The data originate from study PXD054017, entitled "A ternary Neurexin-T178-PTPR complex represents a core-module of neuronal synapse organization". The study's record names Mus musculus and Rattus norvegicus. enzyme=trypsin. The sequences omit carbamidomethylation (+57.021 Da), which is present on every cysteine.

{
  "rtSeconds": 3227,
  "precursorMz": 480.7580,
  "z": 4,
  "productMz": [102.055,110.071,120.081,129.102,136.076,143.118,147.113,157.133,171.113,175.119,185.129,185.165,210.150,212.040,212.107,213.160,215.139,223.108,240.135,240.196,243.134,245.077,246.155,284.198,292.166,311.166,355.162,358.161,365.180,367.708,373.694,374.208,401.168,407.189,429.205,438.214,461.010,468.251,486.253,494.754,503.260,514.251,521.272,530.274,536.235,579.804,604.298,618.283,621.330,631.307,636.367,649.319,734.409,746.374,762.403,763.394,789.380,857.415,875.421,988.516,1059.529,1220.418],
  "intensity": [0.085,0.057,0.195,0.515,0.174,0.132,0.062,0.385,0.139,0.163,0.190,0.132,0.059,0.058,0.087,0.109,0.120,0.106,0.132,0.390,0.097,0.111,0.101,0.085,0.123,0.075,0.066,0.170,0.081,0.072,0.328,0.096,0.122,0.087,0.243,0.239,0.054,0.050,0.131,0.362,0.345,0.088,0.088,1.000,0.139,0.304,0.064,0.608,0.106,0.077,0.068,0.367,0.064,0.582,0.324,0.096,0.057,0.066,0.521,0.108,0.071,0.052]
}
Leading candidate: YKDEILVALEKDEQAR - firm, 99%
Modified residues: none
Calculated mass: 1919.0000 Da
Precursor mass error: +1.5 ppm
Share of listed intensity explained: 76%
Residues whose order the peaks leave open: Y1-K2
Assignments: 175.12 y1, 246.16 y2, 374.21 y3, 503.26 y4, 618.28 y5, 746.37 y6, 373.69 y6 2+, 875.42 y7, 438.21 y7 2+, 988.52 y8, 494.75 y8 2+, 1059.53 y9, 530.27 y9 2+, 579.80 y10 2+, 292.17 b2, 407.19 b3, 536.24 b4, 649.32 b5, 762.40 b6, 365.18 y6-NH3 2+, 857.42 y7-H2O, 429.21 y7-H2O 2+, 521.27 y9-H2O 2+, 631.31 b5-H2O, 734.41 a6, 143.12 int(VA-CO), 157.13 int(AL-CO), 171.11 int(VA), 185.13 int(AL), 185.17 int(LV-CO), 213.16 int(LV), 215.14 int(EI-CO), 243.13 int(EI), 245.08 int(DE), 284.20 int(LVA), 358.16 int(DEI), 486.25 int(KDEI), 102.06 immonium E, 136.08 immonium Y